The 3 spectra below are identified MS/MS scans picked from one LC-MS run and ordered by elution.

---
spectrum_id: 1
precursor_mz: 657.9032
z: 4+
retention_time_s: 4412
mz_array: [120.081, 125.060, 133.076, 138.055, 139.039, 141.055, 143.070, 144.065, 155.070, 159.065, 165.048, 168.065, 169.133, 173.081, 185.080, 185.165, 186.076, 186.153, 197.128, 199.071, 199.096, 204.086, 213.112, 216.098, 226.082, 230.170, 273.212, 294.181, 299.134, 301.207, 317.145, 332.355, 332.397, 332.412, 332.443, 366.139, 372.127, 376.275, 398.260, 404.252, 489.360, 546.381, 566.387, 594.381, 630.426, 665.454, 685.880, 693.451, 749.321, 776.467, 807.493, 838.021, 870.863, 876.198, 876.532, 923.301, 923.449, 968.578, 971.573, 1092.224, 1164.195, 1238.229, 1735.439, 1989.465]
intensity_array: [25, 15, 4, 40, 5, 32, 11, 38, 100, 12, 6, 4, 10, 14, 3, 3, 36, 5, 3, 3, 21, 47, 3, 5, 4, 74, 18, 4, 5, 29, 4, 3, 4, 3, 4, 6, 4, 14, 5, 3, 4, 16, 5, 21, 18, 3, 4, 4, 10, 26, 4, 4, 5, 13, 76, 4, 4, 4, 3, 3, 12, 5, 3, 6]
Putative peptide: [+229.1629]-APPVVGGFNSNVGSK[+229.1629]VLGLK[+229.1629] selected as M+1
How sure: 90%
Alternatives: none close
Bonds covered: 9 of 19
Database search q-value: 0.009
Protein's organism: Homo sapiens
Observed mass: 2627.584 Da (M+1 peak)
Order not shown by the fragments: P3-V4, F8-V12, G13-L17
Identified fragments: 376.275 y1 | 489.360 y2 | 546.381 y3 | 630.426 y8^2 | 1164.195 y19^2 | 776.467 y19^3 | 301.207 b1 | 398.260 b2 | 594.381 b4 | 693.451 b5 | 807.493 b7 | 273.212 a1 | 566.387 a4 | 665.454 a5 | 876.532 p^3 | 294.181 int. PPV | 120.081 immonium F | 230.170 intact tag

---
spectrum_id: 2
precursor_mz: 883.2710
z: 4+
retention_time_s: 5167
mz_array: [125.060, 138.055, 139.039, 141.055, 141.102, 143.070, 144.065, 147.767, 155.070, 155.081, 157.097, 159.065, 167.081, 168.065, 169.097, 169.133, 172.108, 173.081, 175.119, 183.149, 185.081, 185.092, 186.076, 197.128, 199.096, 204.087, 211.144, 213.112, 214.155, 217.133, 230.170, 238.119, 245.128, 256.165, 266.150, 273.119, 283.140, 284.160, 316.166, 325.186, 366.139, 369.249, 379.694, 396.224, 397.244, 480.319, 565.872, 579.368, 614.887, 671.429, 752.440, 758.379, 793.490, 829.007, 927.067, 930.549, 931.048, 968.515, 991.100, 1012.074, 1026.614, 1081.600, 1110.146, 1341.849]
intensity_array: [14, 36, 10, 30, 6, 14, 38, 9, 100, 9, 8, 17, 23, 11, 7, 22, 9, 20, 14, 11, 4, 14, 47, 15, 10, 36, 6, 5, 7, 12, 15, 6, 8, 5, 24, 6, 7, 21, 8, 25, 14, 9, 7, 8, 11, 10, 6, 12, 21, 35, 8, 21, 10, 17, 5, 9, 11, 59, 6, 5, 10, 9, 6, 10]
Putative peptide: [+229.1629]-IK[+229.1629]GTTPTALPFAPVQAPSVILPLPGQSVDR selected as M+1
How sure: 90%
Alternatives: none close
Bonds covered: 13 of 29
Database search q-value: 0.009
Protein's organism: Bos taurus
Observed mass: 3529.055 Da (M+1 peak)
Order not shown by the fragments: I1-T5, P6-T7, P10-F11, P13-V14, P17-I20, P22-L23, P24-D29
Identified fragments: 175.119 y1 | 758.379 y7 | 379.694 y7^2 | 968.515 y9 | 1081.600 y10 | 480.319 b5^2 | 579.368 b7^2 | 614.887 b8^2 | 1341.849 b9 | 671.429 b9^2 | 793.490 b11^2 | 829.007 b12^2 | 927.067 b14^2 | 991.100 b15^2 | 1026.614 b16^2 | 273.119 y2-NH3 | 1110.146 b18-NH3^2 | 266.150 int. PSV-H2O | 283.140 int. PGQ | 284.160 int. PSV | 316.166 int. PFA | 325.186 int. PVQ | 396.224 int. APVQ | 397.244 int. PSVI | 230.170 intact tag

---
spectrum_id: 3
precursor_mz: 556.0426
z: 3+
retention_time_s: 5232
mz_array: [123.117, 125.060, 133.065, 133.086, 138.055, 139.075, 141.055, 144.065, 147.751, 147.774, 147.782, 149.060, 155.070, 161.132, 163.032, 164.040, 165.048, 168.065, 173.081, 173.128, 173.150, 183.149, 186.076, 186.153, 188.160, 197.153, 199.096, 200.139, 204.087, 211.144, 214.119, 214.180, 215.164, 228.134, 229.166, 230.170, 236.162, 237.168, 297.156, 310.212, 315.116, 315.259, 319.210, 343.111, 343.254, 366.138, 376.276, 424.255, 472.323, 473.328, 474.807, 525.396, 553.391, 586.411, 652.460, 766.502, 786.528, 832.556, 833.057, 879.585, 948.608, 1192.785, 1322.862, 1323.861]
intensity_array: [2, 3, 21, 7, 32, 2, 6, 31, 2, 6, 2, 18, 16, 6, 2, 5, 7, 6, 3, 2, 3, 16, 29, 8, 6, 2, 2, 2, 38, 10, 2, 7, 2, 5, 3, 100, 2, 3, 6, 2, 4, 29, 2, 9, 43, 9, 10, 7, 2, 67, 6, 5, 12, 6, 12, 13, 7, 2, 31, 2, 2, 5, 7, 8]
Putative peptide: [+229.1629]-IPLVNISLLPK[+229.1629] selected as M+1
How sure: 99%
Alternatives: none close
Bonds covered: 8 of 10
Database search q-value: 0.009
Protein's organism: Homo sapiens
Observed mass: 1665.106 Da (M+1 peak)
Order not shown by the fragments: P2-L3, S7-L8
Identified fragments: 376.276 y1 | 473.328 y2 | 237.168 y2^2 | 586.411 y3 | 786.528 y5 | 1322.862 y10 | 343.254 b1 | 553.391 b3 | 652.460 b4 | 766.502 b5 | 879.585 b6 | 1192.785 b9 | 948.608 b7-H2O | 315.259 a1 | 525.396 a3 | 833.057 p^2 | 310.212 int. PLV | 424.255 int. PLVN | 230.170 intact tag | 1323.861 y10+i

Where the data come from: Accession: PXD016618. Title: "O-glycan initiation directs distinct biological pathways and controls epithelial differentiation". Organism: Homo sapiens. The study asks which biological pathways depend on each of the three main O-glycan initiating enzymes (GalNAc-T1, T2, T3) in keratinocytes. Isogenic HaCaT knockout lines were compared with wild type using transcriptomics, phosphoproteomics and differential O-glycoproteomics. These runs are high pH fractions of one TMT10plex-labelled mix of wild type and knockout clones, enriched for O-glycopeptides by Jacalin lectin. Experimental condition: run type: fraction series; strain: HaCaT; material: keratinocyte cell line; extract: Jacalin lectin enriched desialylated O-glycopeptides; method: TMT10plex, Orbitrap Fusion, HCD/ETD; mixed conditions: wild type, GALNT1 knockout, GALNT2 knockout, GALNT3 knockout (three clones each); fraction: high pH fraction 8. Cleavage enzyme: trypsin.